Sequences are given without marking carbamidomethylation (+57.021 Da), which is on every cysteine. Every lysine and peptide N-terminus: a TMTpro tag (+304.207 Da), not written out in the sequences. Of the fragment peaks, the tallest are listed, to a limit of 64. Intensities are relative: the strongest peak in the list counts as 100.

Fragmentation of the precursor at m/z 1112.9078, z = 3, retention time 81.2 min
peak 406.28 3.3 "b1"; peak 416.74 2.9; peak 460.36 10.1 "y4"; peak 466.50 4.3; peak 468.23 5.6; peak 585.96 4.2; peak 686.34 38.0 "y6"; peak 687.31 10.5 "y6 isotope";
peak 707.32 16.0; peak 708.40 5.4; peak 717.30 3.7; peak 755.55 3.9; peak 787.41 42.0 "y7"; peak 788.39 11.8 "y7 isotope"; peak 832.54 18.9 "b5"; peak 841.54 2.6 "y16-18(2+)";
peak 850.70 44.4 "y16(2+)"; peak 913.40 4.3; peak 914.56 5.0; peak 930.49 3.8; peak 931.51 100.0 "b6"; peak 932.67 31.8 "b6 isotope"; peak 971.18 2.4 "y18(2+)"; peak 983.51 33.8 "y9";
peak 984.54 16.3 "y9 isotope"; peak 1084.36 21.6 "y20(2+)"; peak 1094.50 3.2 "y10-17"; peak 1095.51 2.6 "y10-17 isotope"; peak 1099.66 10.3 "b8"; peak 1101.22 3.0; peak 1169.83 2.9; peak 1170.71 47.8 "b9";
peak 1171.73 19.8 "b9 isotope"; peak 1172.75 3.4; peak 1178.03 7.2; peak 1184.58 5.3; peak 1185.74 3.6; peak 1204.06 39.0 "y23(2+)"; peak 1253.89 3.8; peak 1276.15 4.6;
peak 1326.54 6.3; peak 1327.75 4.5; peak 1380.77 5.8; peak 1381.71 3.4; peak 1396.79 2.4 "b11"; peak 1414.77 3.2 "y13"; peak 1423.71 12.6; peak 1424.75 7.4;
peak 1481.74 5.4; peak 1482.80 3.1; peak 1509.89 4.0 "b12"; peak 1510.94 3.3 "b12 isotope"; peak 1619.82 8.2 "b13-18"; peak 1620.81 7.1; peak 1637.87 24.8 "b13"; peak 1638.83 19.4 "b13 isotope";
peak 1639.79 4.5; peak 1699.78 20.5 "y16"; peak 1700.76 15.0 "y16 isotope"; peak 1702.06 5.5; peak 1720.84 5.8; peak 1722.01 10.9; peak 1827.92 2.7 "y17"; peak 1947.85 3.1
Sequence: TPETVVPAAPELQPSTSTDQPVTPEPTSR
Confidence: very high
Formula: C138[13C]7H235N35[15N]2O52
Protein: Mediator of DNA damage checkpoint protein 1 (MDC1, Q14676)
Position in protein: 1526-1554
Organism: Homo sapiens
Precursor neutral mass: 3335.702 Da
Order not shown by the fragments: P2-V5, P7-A8, P10-E11, P14-T16, S17-Q20, P21-V22, P24-E25, P26-R29

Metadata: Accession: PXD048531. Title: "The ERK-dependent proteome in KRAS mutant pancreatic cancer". Origin (species): Homo sapiens. The study maps ERK-dependent protein and phosphosite changes in KRAS mutant pancreatic cancer cell lines treated with the selective ERK1/2 inhibitor SCH772984 or DMSO for 1 and 24 h. Each cell line forms one TMTpro 16-plex set (quadruplicates per condition and time), fractionated by high-pH reversed phase and analysed for global proteome and Fe-NTA/TiO2-enriched phosphoproteome. Enzyme used for proteolysis: trypsin. Instrument = Orbitrap Fusion Lumos; fragmentation = CID. Fragments were measured at unit resolution, so match them within 0.5 m/z.